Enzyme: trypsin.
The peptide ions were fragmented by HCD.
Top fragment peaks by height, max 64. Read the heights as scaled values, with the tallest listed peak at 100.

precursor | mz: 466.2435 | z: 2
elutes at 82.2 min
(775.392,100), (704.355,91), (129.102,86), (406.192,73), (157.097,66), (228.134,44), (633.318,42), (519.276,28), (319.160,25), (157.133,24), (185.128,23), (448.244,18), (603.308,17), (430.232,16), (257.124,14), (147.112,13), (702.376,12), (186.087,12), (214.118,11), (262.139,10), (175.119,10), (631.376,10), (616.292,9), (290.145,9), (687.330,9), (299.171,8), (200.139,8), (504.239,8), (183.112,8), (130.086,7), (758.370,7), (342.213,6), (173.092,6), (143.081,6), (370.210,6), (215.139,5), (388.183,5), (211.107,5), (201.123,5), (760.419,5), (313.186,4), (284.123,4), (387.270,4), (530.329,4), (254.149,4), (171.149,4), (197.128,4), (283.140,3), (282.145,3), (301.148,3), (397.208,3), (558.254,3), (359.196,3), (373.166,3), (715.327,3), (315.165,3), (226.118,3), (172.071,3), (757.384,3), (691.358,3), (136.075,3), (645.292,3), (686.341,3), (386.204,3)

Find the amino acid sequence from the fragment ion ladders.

Given a precursor m/z of 466.2435 and a charge of 2+, the neutral mass equals 930.472 Da.

y series from the C-terminal end, starting value H2O + H+ (19.018):
y1 147.112: +128.094 = K
y2 262.139: +115.027 = D
y3 319.160: +57.021 = G
y4 406.192: +87.032 = S
y5 519.276: +113.084 = L/I
y6 633.318: +114.042 = N
y7 704.355: +71.037 = A
y8 775.392: +71.037 = A
Spacing between the final y ion and MH+: 156.09 = tentatively R, or G + V, order unknown

The b series goes from the N-terminus, and its starting value is a proton (1.007):
b? 157.097: +156.090 = tentatively R, or G + V, order unknown
b? 228.134: +71.037 = A
b? 299.171: +71.037 = A

That gives <gap 156.090>AANLSGDK; these steps do not settle the rest. I and L are not distinguished.

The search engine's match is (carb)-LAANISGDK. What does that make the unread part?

(carb)-L accounts for the 156.090 gap (calc. 156.090).
Calculated mass 930.477 Da; observed 930.472 Da.

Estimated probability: 99%
Assignments:
- 147.112: y1
- 262.139: y2
- 319.160: y3
- 406.192: y4
- 519.276: y5
- 633.318: y6
- 704.355: y7
- 775.392: y8
- 157.097: b1
- 228.134: b2
- 299.171: b3
- 130.086: y1-NH3
- 301.148: y3-H2O
- 388.183: y4-H2O
- 616.292: y6-NH3
- 686.341: y7-H2O
- 687.330: y7-NH3
- 757.384: y8-H2O
- 758.370: y8-NH3
- 129.102: a1
- 200.139: a2
- 143.081: internal AA
- 183.112: internal IS-H2O
- 186.087: internal AN
- 201.123: internal IS
- 257.124: internal AAN
- 315.165: internal NIS
- 370.210: internal AANI
- 386.204: internal ANIS